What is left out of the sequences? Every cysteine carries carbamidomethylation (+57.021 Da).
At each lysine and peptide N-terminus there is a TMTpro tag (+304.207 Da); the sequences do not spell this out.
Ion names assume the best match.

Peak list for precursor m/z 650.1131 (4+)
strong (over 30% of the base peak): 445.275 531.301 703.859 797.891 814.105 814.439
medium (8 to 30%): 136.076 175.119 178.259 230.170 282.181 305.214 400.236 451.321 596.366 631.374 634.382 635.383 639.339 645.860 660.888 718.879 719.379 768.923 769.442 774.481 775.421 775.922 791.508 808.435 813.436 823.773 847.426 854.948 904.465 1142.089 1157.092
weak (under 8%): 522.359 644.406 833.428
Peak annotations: y(1)+ +R = 175.119; y(4)+ +PSK = 791.508; y(8)++ = 596.366; y(9)++ +E = 660.888; y(11)++ +SE = 768.923; y(13)++ +GD = 854.948; b(5)++ = 445.275; b(7)++ +GD = 531.301; b(9)++ +SE = 639.339; b(10)++ +E = 703.859; b(12)++ +MG = 797.891; b(13)++ +V = 847.426; y(4)-NH3+ = 774.481; b(3)-NH3+ = 644.406; p-NH3++++ = 645.860; cleaved tag = 305.214
Match: RVTLDGDSEEMGVIPSKR - 0.90
Mods: only the fixed ones | Elemental formula: C98[13C]14H191N27[15N]4O36S | Calculated monoisotopic mass: 2596.4140 Da | Mass error: +3.6 ppm | Matched intensity: 45%

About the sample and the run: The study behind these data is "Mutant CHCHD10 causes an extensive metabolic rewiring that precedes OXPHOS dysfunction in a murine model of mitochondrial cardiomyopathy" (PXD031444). Organism(s): Mus musculus. Conditions of this sample: material: heart. The digesting enzyme was trypsin. Spectra were recorded on Orbitrap Fusion Lumos using HCD fragmentation.